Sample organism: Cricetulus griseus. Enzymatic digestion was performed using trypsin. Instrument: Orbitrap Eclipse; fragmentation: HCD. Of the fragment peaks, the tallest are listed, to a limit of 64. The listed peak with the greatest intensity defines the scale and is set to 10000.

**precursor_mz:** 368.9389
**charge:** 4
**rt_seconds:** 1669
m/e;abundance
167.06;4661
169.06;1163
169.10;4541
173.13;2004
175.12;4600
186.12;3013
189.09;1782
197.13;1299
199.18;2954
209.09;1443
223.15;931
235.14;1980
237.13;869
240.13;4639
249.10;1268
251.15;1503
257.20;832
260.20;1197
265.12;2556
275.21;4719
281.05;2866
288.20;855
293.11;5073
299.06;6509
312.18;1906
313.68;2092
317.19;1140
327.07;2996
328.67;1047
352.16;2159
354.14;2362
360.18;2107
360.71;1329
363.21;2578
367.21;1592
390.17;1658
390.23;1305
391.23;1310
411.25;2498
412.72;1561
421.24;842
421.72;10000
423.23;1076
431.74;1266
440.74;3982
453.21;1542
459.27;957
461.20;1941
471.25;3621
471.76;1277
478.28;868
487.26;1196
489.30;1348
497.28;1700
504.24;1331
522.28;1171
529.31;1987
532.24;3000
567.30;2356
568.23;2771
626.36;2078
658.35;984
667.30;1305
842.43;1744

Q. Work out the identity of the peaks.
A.
275.21: y2 +KK
390.23: y3 +D
489.30: y4 +V
626.36: y5 +H
313.68: y5++
842.43: y7 +SE
421.72: y7++
471.25: y8++ +V
293.11: b2 +YE
390.17: b3 +P
461.20: b4 +A
532.24: b5 +A
257.20: y2-H2O
412.72: y7-H2O++
265.12: a2
504.24: a5
240.13: int. PAA
352.16: int. HVD
354.14: int. SEH
453.21: int. VSEH

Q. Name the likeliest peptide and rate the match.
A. YEPAAVSEHVDKK [99%]

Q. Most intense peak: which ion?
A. m/z 421.72 represents y7++, namely the last 7 residues (SEHVDKK), charge 2+.

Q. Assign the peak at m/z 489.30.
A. The annotation at m/z 489.30 is y4, which stands for the last 4 residues (VDKK), charge 1+.

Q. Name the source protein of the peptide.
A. Sodium/potassium-transporting ATPase subunit alpha (H671_1g1941, A0A061IKK9), residues 30 to 42; the same sequence is also encoded elsewhere (other genes: 1).

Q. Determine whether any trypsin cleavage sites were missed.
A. Yes, 1: after K12.